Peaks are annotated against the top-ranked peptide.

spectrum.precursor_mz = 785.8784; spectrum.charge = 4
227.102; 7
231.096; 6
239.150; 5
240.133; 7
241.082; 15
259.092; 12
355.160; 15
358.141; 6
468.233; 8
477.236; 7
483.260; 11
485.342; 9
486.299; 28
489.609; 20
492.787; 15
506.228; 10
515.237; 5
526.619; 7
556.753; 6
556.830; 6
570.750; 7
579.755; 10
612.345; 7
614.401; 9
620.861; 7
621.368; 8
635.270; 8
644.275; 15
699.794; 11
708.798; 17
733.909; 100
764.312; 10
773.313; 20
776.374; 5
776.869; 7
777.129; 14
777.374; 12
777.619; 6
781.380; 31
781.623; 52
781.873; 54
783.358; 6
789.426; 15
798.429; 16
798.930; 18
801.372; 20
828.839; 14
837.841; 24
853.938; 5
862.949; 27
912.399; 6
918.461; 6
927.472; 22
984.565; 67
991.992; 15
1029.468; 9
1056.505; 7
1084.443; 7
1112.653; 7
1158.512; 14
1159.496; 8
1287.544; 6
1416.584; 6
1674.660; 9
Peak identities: 486.299 = y4, 614.401 = y5 +K, 984.565 = y8 +PC(+57.02)L, 492.787 = y8^2+, 1112.653 = y9 +K, 556.830 = y9^2+, 620.861 = y10^2+ +Q, 733.909 = y12^2+ +PE, 489.609 = y12^3+, 798.429 = y13^2+ +E, 862.949 = y14^2+ +E, 927.472 = y15^2+ +E, 991.992 = y16^2+ +E, 1056.505 = y17^2+ +E, 259.092 = b2 +EE, 801.372 = b6, 1029.468 = b8 +PM, 515.237 = b8^2+, 1158.512 = b9 +E, 579.755 = b9^2+, 1287.544 = b10 +E, 644.275 = b10^2+, 1416.584 = b11 +E, 708.798 = b11^2+, 773.313 = b12^2+ +E, 1674.660 = b13 +E, 837.841 = b13^2+, 612.345 = y10-NH3^2+, 789.426 = y13-H2O^2+, 853.938 = y14-H2O^2+, 918.461 = y15-H2O^2+, 241.082 = b2-H2O, 783.358 = b6-H2O, 506.228 = b8-H2O^2+, 570.750 = b9-H2O^2+, 635.270 = b10-H2O^2+, 699.794 = b11-H2O^2+, 764.312 = b12-H2O^2+, 828.839 = b13-H2O^2+, 231.096 = a2, 781.380 = parent-H2O^4+, 781.623 = parent-NH3^4+, 227.102 = internal-EP, 355.160 = internal-PEQ, 358.141 = internal-EPM, 621.368 = y10^2+ isotope, 781.873 = parent-NH3^4+ isotope, 798.930 = y13^2+ isotope
Interpretation: EEKREEPMEEEEEPEQKPC(+57.02)LKPTLR, 0.99
PTMs: carbamidomethylation on C19
Calculated monoisotopic mass: 3139.4802 Da
Mass error: +1.4 ppm
Protein: RNA-binding protein 25 (RBM25, P49756)

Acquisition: In terms of species, the sample is from Homo sapiens. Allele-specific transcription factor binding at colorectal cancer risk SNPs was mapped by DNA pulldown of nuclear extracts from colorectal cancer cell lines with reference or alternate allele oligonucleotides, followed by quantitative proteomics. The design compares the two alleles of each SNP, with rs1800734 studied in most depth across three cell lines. Experimental condition: strain: LoVo. Enzymatic digestion was performed using trypsin. Precursors were fragmented using HCD.